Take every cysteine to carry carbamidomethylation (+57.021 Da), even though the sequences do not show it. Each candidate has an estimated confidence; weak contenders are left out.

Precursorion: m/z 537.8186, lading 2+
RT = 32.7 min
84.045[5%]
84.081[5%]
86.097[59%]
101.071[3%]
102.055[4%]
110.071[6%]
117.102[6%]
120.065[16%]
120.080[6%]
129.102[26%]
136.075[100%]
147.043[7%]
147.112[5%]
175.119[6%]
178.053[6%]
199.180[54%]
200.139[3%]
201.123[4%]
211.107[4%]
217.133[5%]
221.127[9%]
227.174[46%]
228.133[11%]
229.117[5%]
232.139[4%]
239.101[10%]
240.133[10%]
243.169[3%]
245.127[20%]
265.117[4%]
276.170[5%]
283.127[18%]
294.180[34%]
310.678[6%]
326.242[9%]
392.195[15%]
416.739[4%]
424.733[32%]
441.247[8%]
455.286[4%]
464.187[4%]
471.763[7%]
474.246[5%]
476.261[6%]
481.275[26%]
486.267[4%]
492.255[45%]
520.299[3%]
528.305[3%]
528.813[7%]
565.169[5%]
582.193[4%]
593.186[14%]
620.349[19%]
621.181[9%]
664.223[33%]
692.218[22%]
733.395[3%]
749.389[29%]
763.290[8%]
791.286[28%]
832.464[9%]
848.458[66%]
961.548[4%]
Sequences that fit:
* IIVEKP(+15.99)FGR - likely
Precursor neutral mass: 1073.623 Da
Ion assignments:
175.119 y1
232.139 y2
492.255 y4
620.349 y5
310.678 y5(2+)
749.389 y6
848.458 y7
424.733 y7(2+)
961.548 y8
481.275 y8(2+)
227.174 b2
326.242 b3
455.286 b4
474.246 y4-18
199.180 a2
528.813 p-18(2+)
201.123 int VE-28
211.107 int VE-18
229.117 int VE
84.045 imm. E-18
84.081 imm. K-17
86.097 imm. L/I
102.055 imm. E
120.080 imm. F

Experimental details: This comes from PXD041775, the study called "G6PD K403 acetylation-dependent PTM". The specimen is from Homo sapiens. The sample: strain: HEK293T; material: immunoprecipitated Flag-tagged G6PD (gel band); extract: anti-Flag immunoprecipitation, in-gel tryptic digest. Digestion protease: trypsin. The instrument was Q Exactive, and the fragmentation method was HCD.